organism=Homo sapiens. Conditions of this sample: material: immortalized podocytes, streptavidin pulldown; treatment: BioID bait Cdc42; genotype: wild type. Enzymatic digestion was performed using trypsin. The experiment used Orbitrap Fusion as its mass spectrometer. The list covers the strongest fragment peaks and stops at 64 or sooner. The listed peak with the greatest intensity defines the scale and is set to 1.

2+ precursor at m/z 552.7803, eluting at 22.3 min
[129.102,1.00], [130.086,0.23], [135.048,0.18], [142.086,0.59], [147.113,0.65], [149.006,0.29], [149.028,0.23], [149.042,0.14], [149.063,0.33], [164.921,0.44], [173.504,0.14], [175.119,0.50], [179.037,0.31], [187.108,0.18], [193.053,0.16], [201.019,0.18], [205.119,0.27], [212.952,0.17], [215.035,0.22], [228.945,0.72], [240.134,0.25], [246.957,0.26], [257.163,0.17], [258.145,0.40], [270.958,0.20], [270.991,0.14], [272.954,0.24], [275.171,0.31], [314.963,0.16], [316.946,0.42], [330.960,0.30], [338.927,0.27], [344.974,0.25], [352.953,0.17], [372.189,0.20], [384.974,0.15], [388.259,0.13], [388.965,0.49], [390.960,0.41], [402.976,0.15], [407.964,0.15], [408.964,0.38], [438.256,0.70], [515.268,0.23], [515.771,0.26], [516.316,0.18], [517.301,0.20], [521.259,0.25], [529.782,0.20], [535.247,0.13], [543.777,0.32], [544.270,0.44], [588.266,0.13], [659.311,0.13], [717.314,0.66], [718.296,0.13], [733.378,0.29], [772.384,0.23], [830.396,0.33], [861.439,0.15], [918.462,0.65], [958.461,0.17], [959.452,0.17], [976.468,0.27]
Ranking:
* K[Carboxymethyl]GQSEEIQK - 75%
Measured neutral mass: 1103.546 Da
Identified fragments:
[129.102,1.00] y1-H2O+, [130.086,0.23] y1-NH3+, [135.048,0.18] ?, [142.086,0.59] ?, [147.113,0.65] y1+, [149.006,0.29] ?, [149.028,0.23] ?, [149.042,0.14] ?, [149.063,0.33] ?, [164.921,0.44] ?, [173.504,0.14] ?, [175.119,0.50] ?, [179.037,0.31] ?, [187.108,0.18] ?, [193.053,0.16] ?, [201.019,0.18] ?, [205.119,0.27] ?, [212.952,0.17] ?, [215.035,0.22] ?, [228.945,0.72] ?, [240.134,0.25] ?, [246.957,0.26] ?, [257.163,0.17] y2-H2O+, [258.145,0.40] y2-NH3+, [270.958,0.20] ?, [270.991,0.14] ?, [272.954,0.24] ?, [275.171,0.31] y2+, [314.963,0.16] ?, [316.946,0.42] ?, [330.960,0.30] ?, [338.927,0.27] ?, [344.974,0.25] ?, [352.953,0.17] ?, [372.189,0.20] b3+, [384.974,0.15] ?, [388.259,0.13] y3+, [388.965,0.49] ?, [390.960,0.41] ?, [402.976,0.15] ?, [407.964,0.15] ?, [408.964,0.38] ?, [438.256,0.70] ?, [515.268,0.23] ?, [515.771,0.26] ?, [516.316,0.18] ?, [517.301,0.20] y4+, [521.259,0.25] ?, [529.782,0.20] ?, [535.247,0.13] ?, [543.777,0.32] precursor-H2O++, [544.270,0.44] precursor-NH3++, [588.266,0.13] b5+, [659.311,0.13] ?, [717.314,0.66] b6+, [718.296,0.13] ?, [733.378,0.29] y6+, [772.384,0.23] ?, [830.396,0.33] b7+, [861.439,0.15] y7+, [918.462,0.65] y8+, [958.461,0.17] b8+, [959.452,0.17] ?, [976.468,0.27] ?